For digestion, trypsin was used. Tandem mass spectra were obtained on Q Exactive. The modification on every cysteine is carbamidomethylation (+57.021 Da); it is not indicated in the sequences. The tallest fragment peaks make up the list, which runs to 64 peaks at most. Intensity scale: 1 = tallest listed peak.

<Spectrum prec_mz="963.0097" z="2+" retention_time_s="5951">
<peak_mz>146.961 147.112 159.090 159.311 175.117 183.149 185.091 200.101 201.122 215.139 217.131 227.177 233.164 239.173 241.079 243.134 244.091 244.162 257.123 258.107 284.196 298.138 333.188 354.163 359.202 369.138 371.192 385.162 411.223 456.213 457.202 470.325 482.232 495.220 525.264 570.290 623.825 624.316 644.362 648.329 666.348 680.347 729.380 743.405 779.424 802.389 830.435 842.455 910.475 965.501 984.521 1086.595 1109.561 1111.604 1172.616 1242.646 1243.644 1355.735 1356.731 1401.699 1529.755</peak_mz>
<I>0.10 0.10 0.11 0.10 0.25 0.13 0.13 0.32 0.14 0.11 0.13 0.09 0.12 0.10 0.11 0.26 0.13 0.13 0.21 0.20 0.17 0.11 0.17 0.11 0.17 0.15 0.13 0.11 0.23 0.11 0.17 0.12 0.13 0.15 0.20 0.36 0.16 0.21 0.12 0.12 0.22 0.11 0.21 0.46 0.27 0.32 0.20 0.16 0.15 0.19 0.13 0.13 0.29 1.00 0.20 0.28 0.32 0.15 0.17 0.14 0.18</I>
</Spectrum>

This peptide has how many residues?
The peptide has 18 residues.

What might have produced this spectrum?
AGAQELLMPIASPAELWK
Probability: 99%
Also possible: -

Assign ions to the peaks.
y_1 147.112, imm W 159.090, b_3 200.101, internal GAQ 257.123, internal PAE 298.138, y_2 333.188, internal QEL 371.192, internal PAEL 411.223, b_5 457.202, b_6 570.290, b_7-NH3 666.348, y_6 743.405, y_7 830.435, y_10 1111.604, y_11 1242.646, y_11 isotope 1243.644, y_12 1355.735, y_12 isotope 1356.731

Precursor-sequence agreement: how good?
The deviation from the calculated m/z of 963.0137 is -4.1 ppm.

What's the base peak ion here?
The annotation at m/z 1111.604 is y_10, which stands for the last 10 residues (PIASPAELWK), charge 1+.

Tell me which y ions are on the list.
y1, y2, y6, y7, y10, y11 and y12.

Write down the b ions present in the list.
b3, b5 and b6.